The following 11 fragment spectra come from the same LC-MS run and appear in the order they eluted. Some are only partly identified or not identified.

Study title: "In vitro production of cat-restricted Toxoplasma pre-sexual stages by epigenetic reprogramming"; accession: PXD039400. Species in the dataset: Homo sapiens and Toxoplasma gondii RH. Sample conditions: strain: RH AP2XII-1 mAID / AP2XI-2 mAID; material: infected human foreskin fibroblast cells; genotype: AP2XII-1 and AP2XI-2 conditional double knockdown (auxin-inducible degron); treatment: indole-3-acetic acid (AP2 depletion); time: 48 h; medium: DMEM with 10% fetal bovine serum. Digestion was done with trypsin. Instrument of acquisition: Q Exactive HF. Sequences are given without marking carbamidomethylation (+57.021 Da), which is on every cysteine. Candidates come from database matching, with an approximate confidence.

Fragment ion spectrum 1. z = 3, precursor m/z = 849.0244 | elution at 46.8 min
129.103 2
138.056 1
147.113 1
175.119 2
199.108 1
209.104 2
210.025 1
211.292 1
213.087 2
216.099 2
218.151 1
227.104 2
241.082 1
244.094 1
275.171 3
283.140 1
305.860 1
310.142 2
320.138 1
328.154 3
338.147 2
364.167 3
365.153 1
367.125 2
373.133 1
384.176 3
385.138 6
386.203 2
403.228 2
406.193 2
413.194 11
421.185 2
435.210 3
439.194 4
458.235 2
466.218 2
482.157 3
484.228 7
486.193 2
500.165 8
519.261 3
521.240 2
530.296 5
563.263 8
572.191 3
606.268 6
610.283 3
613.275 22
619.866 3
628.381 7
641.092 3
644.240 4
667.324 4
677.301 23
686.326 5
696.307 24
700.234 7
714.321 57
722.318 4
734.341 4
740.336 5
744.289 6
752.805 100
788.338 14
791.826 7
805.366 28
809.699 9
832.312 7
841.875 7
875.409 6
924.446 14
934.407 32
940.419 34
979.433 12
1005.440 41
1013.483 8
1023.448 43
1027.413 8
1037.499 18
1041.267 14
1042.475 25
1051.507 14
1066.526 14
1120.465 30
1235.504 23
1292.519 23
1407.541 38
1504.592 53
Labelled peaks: 147.113 (y1); 218.151 (y2); 275.171 (y3); 403.228 (y4); 563.263 (y5); 677.301 (y6); 805.366 (y7); 934.407 (y8); 1005.440 (y9); 1120.465 (y10); 1235.504 (y11); 1292.519 (y12); 1407.541 (y13); 1504.592 (y14); 752.805 (y14++); 413.194 (b3); 484.228 (b4); 613.275 (b5); 714.321 (b6); 406.193 (b7++); 940.419 (b8); 521.240 (b9++); 129.103 (y1-H2O); 386.203 (y4-NH3); 788.338 (y7-NH3); 744.289 (y14-NH3++); 466.218 (b4-H2O); 696.307 (b6-H2O); 1023.448 (b9-H2O); 686.326 (a6); 199.108 (internal-TP); 209.104 (internal-HA); 213.087 (internal-PN[Deamidated]); 227.104 (internal-PE); 320.138 (internal-HAE-H2O); 338.147 (internal-HAE); 385.138 (internal-PN[Deamidated]GD); 439.194 (internal-HAET); 500.165 (internal-PN[Deamidated]GDD)
Likeliest peptide: FQHAETPETPN[Deamidated]GDDAEQNCQGAK - 90%
Modifications: deamidation on N11
Monoisotopic mass: 2544.0459 Da
Order taken from the database: F1-H3

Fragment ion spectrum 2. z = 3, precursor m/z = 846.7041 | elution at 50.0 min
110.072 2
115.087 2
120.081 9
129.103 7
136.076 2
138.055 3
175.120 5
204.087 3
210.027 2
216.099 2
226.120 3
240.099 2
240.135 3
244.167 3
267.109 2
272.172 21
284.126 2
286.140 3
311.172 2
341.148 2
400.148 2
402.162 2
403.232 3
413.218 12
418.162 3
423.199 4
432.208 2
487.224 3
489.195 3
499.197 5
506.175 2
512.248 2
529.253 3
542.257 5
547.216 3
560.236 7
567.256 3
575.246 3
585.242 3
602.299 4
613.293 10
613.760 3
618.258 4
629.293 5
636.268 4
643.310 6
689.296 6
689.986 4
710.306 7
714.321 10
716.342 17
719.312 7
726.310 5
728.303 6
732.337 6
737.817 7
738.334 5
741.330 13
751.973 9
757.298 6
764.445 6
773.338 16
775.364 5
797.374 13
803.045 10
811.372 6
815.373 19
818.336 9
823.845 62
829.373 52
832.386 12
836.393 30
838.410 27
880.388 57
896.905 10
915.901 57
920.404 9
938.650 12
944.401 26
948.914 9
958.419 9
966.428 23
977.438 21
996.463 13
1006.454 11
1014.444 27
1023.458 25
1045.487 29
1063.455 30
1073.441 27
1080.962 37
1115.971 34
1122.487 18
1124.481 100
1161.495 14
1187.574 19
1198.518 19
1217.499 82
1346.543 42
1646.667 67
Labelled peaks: 413.218 (y3); 542.257 (y4); 613.293 (y5); 829.373 (y7); 944.401 (y8); 1073.441 (y9); 1217.499 (y11); 1346.543 (y12); 737.817 (y13++); 1646.667 (y15); 823.845 (y15++); 880.388 (y16++); 915.901 (y17++); 966.428 (y18++); 1023.458 (y19++); 1080.962 (y20++); 1124.481 (y21++); 1063.455 (b11); 129.103 (y1-H2O); 811.372 (y7-H2O); 1014.444 (y19-H2O++); 1115.971 (y21-NH3++); 689.296 (b7-H2O); 1122.487 (b22-H2O++); 115.087 (a2); 216.099 (internal-NT); 267.109 (internal-EH); 286.140 (internal-IGD); 402.162 (internal-DNTA); 110.072 (imm. H); 120.081 (imm. F)
Likeliest peptide: AAFSDNTAIGDKEGSEDSEAEHEK via the M+1 peak - 99%
Modifications: none
Monoisotopic mass: 2536.0837 Da
Order taken from the database: A1-F3, G10-D11, G14-S15, S18-E19, H22-K24

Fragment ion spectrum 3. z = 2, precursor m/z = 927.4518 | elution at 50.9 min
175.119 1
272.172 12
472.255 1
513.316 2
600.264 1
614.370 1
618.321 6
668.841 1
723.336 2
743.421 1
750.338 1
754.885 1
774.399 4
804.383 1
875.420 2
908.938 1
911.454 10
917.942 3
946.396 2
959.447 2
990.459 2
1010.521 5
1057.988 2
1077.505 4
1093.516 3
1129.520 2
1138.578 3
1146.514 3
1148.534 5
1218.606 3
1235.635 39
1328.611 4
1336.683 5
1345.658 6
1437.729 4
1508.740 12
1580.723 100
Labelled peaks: 175.119 (y1); 513.316 (y5); 614.370 (y6); 774.399 (y7); 911.454 (y8); 1010.521 (y9); 1138.578 (y10); 1235.635 (y11); 618.321 (y11++); 1336.683 (y12); 668.841 (y12++); 1437.729 (y13); 754.885 (y14++); 1218.606 (y11-NH3); 600.264 (b7-H2O); 917.942 (precursor-H2O++)
Likeliest peptide: ASADATTPQVHCTPIAGR via the M+1 peak - 99%
Modifications: only the fixed ones
Monoisotopic mass: 1851.8897 Da
Order taken from the database: A1-D4, P14-G17

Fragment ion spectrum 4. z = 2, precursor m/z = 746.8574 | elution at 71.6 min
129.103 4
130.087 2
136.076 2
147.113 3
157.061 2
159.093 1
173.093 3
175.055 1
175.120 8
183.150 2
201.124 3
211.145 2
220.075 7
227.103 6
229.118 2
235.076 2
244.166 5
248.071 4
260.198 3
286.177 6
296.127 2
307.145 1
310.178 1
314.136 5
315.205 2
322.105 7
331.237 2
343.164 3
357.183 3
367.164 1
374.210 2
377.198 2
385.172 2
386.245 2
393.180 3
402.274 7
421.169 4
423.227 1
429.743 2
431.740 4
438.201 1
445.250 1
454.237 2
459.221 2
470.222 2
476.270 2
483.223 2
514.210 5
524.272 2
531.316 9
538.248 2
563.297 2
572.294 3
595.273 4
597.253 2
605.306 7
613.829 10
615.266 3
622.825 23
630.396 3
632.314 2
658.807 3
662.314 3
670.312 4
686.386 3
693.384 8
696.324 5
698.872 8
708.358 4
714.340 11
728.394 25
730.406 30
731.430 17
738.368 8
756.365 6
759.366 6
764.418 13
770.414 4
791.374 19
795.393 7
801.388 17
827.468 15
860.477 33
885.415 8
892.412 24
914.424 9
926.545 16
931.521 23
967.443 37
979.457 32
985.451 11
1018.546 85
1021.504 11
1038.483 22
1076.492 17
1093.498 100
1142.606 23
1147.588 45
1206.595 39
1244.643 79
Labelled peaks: 147.113 (y1); 260.198 (y2); 331.237 (y3); 402.274 (y4); 531.316 (y5); 731.430 (y7); 860.477 (y8); 931.521 (y9); 1018.546 (y10); 1147.588 (y11); 1244.643 (y12); 622.825 (y12++); 248.071 (b2); 129.103 (y1-H2O); 130.087 (y1-NH3); 220.075 (a2); 296.127 (internal-SPE-H2O); 314.136 (internal-SPE); 385.172 (internal-PESA); 615.266 (internal-PESAET)
Likeliest peptide: CSPESAETVEAALK via the M+1 peak - 99%
Modifications: only the fixed ones
Monoisotopic mass: 1490.6923 Da
Order taken from the database: C1-S2, T8-V9

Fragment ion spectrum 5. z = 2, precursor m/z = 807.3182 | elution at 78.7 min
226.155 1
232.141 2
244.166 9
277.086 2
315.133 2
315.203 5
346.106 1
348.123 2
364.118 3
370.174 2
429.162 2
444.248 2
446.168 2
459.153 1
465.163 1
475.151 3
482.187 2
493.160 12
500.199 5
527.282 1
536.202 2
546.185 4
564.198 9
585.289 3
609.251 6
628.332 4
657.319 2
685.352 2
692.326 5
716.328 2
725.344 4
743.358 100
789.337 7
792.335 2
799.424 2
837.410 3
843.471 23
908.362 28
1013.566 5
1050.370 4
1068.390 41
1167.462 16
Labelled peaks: 232.141 (y2); 609.251 (y5); 908.362 (y8); 1068.390 (y9); 1167.462 (y10); 315.133 (b4); 446.168 (b5)
Likeliest peptide: AGADMVCPSDMMDGR via the M+1 peak - 90%
Modifications: only the fixed ones
Monoisotopic mass: 1611.6150 Da
Order taken from the database: A1-D4, P8-D10, M11-D13, G14-R15

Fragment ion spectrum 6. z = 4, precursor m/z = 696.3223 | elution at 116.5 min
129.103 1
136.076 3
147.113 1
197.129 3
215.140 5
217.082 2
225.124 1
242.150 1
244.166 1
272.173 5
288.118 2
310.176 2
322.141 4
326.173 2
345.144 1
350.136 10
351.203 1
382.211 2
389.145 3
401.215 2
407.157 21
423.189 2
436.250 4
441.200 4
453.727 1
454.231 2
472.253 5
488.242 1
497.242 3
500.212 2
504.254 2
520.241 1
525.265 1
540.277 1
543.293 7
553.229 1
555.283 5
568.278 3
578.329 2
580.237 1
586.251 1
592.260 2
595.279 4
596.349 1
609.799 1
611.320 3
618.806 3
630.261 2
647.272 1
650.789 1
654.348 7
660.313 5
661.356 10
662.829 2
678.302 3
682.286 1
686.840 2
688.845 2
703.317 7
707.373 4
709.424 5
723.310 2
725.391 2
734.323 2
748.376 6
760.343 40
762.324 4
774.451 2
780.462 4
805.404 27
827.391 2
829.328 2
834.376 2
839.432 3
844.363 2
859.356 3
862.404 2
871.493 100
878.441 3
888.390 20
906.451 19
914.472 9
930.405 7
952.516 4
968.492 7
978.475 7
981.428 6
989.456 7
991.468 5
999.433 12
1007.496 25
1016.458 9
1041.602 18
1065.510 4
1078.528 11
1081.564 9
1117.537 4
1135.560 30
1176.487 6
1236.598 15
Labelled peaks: 147.113 (y1); 197.129 (y3++); 611.320 (y4); 748.376 (y5); 805.404 (y6); 906.451 (y7); 453.727 (y7++); 1007.496 (y8); 504.254 (y8++); 1078.528 (y9); 1135.560 (y10); 568.278 (y10++); 1236.598 (y11); 618.806 (y11++); 580.237 (b10++); 888.390 (b17++); 989.456 (b19++); 129.103 (y1-H2O); 1117.537 (y10-H2O); 609.799 (y11-H2O++); 688.845 (y13-H2O++); 225.124 (b2-H2O); 326.173 (b3-H2O); 441.200 (b4-H2O); 760.343 (b7-H2O); 844.363 (b16-NH3++); 930.405 (b18-NH3++); 215.140 (a2); 288.118 (internal-TDA); 345.144 (internal-DTQ)
Likeliest peptide: ELTDATFEHDTQASTGATTGHW[Dioxidation]FVK - 40%

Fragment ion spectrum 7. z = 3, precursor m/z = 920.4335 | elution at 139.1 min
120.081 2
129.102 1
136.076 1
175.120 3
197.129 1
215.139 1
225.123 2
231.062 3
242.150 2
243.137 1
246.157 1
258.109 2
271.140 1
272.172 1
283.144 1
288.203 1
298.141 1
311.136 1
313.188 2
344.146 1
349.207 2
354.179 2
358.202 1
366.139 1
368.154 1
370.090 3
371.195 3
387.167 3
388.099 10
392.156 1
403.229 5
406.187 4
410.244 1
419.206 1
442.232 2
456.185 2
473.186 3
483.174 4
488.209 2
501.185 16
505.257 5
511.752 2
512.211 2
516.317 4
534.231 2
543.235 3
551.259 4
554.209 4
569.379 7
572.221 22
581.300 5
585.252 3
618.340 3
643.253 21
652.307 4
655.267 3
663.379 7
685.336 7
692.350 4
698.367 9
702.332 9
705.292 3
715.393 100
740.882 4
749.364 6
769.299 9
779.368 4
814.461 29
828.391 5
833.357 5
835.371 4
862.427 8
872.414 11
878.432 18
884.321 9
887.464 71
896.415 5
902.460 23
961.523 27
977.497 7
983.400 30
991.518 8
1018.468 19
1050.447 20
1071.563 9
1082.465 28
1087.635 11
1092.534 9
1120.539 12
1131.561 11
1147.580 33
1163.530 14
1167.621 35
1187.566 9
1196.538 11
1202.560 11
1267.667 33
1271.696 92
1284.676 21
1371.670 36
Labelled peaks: 175.120 (y1); 246.157 (y2); 406.187 (y3); 505.257 (y4); 618.340 (y5); 715.393 (y6); 358.202 (y6++); 814.461 (y7); 961.523 (y8); 1147.580 (y10); 271.140 (b4); 1050.447 (b13); 1163.530 (b14); 698.367 (y6-NH3); 242.150 (internal-GIA); 371.195 (internal-EGIA); 120.081 (imm. F)
Likeliest peptide: AAGASSSASSSEGIADSSSGEFVPLVCAR via the M+2 peak - 90%
Modifications: only the fixed ones
Monoisotopic mass: 2756.2559 Da
Order taken from the database: A1-A4, S5-G13, A15-S19, G20-E21

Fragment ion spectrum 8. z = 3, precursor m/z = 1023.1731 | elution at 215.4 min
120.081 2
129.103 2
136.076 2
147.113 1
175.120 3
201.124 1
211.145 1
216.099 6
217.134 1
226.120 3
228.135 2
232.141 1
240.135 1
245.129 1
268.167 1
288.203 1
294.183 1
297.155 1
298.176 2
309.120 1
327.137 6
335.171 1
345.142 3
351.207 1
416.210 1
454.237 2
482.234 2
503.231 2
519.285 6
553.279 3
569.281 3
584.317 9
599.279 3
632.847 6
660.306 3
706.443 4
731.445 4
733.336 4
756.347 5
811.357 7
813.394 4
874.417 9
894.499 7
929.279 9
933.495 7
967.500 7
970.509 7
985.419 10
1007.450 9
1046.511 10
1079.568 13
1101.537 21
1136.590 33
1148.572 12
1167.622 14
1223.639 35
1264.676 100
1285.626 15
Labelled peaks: 175.120 (y1); 232.141 (y2); 519.285 (y5); 731.445 (y7); 894.499 (y8); 1079.568 (y11); 1136.590 (y12); 1223.639 (y13); 1148.572 (y24++); 345.142 (b3); 216.099 (internal-ASG); 298.176 (internal-PLS); 120.081 (imm. F); 136.076 (imm. Y)
Likeliest peptide: ESQVPQ[Deamidated]TPLSPFQTGSSASGGGAYLVSSLGR via the M+1 peak - 45% or ESQVPQTPLSPFQTGSSASGGGAYLVSSLGR via the M+2 peak - 25% or ESQ[Deamidated]VPQTPLSPFQTGSSASGGGAYLVSSLGR via the M+1 peak - 5% or ESQVPQTPLSPFQ[Deamidated]TGSSASGGGAYLVSSLGR via the M+1 peak - 5%

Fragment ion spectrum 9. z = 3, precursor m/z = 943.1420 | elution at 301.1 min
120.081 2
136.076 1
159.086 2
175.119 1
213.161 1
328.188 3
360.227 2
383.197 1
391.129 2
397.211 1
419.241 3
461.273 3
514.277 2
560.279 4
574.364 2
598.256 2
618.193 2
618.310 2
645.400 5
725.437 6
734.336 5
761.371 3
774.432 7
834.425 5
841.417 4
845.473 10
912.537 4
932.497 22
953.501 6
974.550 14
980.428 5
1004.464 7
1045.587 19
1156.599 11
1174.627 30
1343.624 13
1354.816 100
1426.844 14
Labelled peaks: 360.227 (y3); 461.273 (y4); 574.364 (y5); 645.400 (y6); 774.432 (y7); 845.473 (y8); 932.497 (y9); 1045.587 (y10); 1174.627 (y11); 213.161 (b2); 328.188 (b3); 1156.599 (y11-H2O); 120.081 (imm. F); 136.076 (imm. Y)
Likeliest peptide: IVDVSYGGDN[Deamidated]GFNQAIELSAEALTNVK via the M+2 peak - 50% or IVDVSYGGDNGFNQAIELSAEALTNVK via the M+3 peak - 30% or IVDVSYGGDNGFN[Deamidated]QAIELSAEALTNVK via the M+2 peak - 10%

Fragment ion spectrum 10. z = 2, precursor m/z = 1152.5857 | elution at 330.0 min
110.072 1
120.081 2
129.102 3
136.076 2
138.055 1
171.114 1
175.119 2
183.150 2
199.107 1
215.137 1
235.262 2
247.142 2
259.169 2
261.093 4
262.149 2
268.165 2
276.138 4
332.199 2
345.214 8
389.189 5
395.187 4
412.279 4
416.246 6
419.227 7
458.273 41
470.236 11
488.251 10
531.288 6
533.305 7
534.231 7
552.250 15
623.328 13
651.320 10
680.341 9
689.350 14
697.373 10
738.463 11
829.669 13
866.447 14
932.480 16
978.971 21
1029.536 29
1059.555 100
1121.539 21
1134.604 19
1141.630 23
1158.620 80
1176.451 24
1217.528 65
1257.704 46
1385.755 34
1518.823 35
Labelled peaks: 175.119 (y1); 262.149 (y2); 458.273 (y4); 1059.555 (y10); 1158.620 (y11); 1257.704 (y12); 1385.755 (y13); 268.165 (internal-GIP)
Likeliest peptide: DTVTAEDIAQVVGSWTGIPVSR via the M+3 peak - 45%

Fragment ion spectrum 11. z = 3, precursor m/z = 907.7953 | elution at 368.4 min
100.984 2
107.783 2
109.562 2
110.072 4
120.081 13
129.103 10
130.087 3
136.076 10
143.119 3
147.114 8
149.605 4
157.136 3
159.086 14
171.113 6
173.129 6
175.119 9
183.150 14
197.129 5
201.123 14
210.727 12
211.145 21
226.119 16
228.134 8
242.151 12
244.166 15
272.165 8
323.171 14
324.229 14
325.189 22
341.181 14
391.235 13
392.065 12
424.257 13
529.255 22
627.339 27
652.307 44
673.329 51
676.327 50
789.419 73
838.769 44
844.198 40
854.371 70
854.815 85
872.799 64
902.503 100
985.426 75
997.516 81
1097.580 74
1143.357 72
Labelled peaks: 147.114 (y1); 244.166 (y2); 391.235 (y3); 652.307 (y5); 854.371 (y7); 985.426 (y8); 242.151 (b2); 673.329 (b6); 997.516 (b9); 129.103 (y1-H2O); 130.087 (y1-NH3); 324.229 (internal-PLL); 325.189 (internal-PQV); 424.257 (internal-PQVV); 120.081 (imm. F)
Likeliest peptide: QLASCLPQVVPLLSEVMSDTCFPK via the M+2 peak - 90%
Modifications: only the fixed ones
Monoisotopic mass: 2718.3431 Da
Order taken from the database: Q1-L2, A3-L6, P7-V9, V10-V16, S18-D19, T20-C21